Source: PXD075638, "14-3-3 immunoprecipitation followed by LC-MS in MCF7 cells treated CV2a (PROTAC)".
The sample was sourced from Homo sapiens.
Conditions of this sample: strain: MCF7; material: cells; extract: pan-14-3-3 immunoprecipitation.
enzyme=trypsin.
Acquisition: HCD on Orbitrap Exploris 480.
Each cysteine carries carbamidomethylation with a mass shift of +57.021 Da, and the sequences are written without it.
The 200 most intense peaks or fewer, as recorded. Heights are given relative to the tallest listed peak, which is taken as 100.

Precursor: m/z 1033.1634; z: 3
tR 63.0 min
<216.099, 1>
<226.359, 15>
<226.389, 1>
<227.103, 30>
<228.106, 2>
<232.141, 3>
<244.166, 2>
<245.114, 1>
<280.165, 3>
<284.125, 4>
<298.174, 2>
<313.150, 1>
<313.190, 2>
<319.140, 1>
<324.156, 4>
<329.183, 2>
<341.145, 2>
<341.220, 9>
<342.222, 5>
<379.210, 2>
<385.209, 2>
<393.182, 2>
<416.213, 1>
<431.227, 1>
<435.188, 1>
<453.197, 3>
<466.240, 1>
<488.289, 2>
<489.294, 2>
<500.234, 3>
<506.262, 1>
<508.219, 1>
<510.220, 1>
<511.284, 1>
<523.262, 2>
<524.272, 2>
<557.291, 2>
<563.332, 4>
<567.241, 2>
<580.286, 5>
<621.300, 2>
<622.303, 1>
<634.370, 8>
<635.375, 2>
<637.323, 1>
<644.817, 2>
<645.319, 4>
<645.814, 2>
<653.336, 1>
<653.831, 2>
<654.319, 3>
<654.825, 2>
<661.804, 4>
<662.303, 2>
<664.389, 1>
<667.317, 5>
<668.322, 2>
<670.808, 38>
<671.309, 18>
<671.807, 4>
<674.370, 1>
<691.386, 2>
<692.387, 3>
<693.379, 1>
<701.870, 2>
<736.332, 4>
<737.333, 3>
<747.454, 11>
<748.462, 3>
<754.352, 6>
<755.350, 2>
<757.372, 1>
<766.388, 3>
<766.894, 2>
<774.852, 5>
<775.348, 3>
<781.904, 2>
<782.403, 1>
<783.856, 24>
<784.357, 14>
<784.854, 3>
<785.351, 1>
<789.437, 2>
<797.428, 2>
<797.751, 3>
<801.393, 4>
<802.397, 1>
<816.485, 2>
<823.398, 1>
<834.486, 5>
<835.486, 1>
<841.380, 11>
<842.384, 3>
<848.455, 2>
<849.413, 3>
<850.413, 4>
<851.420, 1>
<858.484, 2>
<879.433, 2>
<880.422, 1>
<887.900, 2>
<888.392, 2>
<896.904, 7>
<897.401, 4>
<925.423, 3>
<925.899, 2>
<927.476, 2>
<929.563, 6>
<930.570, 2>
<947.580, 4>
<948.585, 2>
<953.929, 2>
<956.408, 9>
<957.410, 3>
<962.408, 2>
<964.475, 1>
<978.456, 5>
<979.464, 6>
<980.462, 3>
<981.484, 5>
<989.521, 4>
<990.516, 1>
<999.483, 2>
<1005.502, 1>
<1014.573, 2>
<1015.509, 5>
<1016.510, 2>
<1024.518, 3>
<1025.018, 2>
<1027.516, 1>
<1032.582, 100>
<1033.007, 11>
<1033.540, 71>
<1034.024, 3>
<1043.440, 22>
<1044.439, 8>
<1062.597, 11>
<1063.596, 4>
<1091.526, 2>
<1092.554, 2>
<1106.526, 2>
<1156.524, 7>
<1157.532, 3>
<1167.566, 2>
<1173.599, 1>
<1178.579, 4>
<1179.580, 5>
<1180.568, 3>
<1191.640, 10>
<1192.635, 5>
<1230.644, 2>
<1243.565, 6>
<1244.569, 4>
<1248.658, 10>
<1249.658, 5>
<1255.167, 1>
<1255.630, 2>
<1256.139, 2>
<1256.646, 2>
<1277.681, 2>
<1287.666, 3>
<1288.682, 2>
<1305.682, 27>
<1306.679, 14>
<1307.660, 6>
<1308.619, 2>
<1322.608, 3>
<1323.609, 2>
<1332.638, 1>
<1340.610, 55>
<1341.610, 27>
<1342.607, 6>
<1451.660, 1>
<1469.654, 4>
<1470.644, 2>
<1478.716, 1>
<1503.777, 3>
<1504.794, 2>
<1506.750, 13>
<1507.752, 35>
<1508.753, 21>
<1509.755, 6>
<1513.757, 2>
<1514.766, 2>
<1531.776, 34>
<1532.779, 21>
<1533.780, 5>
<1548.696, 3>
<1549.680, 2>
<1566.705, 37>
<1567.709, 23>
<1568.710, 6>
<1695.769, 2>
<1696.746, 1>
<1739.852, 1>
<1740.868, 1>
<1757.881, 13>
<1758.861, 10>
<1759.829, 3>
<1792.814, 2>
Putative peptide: AQLLHALSLDEGGPEPEPSLSDSSSGGSFGR
Assignment confidence: 99%
Other contenders: none close
Monoisotopic mass: 3096.4636 Da
Error: +1.5 ppm
Bond coverage: 25 of 30
Taxon: Homo sapiens
Measured neutral mass: 3096.468 Da
Residues whose order the peaks leave open: A1-L3, L4-H5, L9-D10, G30-R31
What each peak is: 227.103: int PE; 228.106: int PE 13C; 232.141: y2; 280.165: int PSL-H2O; 284.125: int GPE; 298.174: int PSL; 313.190: b3; 324.156: int PEP; 341.145: int EGGP; 379.210: y3; 385.209: int PSLS; 453.197: int PEPE; 466.240: y4; 500.234: int PSLSD; 523.262: y5; 524.272: int PEPSL; 563.332: b5; 580.286: y6; 634.370: b6; 635.375: b6 13C; 661.804: y14-H2O^2; 662.303: y14-H2O^2 13C; 667.317: y7; 668.322: y7 13C; 670.808: y14^2; 671.309: y14^2 13C; 671.807: y14^2 13C2; 701.870: b14^2; 736.332: y8-H2O; 737.333: y8-H2O 13C; 747.454: b7; 748.462: b7 13C; 754.352: y8; 755.350: y8 13C; 766.388: b15^2; 766.894: b15^2 13C; 774.852: y16-H2O^2; 775.348: y16-H2O^2 13C; 783.856: y16^2; 784.357: y16^2 13C; 784.854: y16^2 13C2; 785.351: y16^2 13C3; 834.486: b8; 835.486: b8 13C; 841.380: y9; 842.384: y9 13C; 879.433: b17^2; 887.900: y18-H2O^2; 896.904: y18^2; 897.401: y18^2 13C; 925.423: y19^2; 929.563: b9-H2O; 930.570: b9-H2O 13C; 953.929: y20^2; 956.408: y10; 957.410: y10 13C; 1043.440: y11; 1044.439: y11 13C; 1062.597: b10; 1063.596: b10 13C; 1156.524: y12; 1157.532: y12 13C; 1191.640: b11; 1192.635: b11 13C; 1230.644: b12-H2O; 1243.565: y13; 1244.569: y13 13C; 1248.658: b12; 1249.658: b12 13C; 1277.681: a13; 1287.666: b13-H2O; 1305.682: b13; 1306.679: b13 13C; 1322.608: y14-H2O; 1323.609: y14-H2O 13C; 1340.610: y14; 1341.610: y14 13C; 1342.607: y14 13C2; 1469.654: y15; 1503.777: a15; 1504.794: a15 13C; 1513.757: b15-H2O; 1514.766: b15-H2O 13C; 1531.776: b15; 1532.779: b15 13C; 1533.780: b15 13C2; 1548.696: y16-H2O; 1549.680: y16-NH3; 1566.705: y16; 1567.709: y16 13C; 1568.710: y16 13C2; 1739.852: b17-H2O; 1740.868: b17-H2O 13C; 1757.881: b17; 1792.814: y18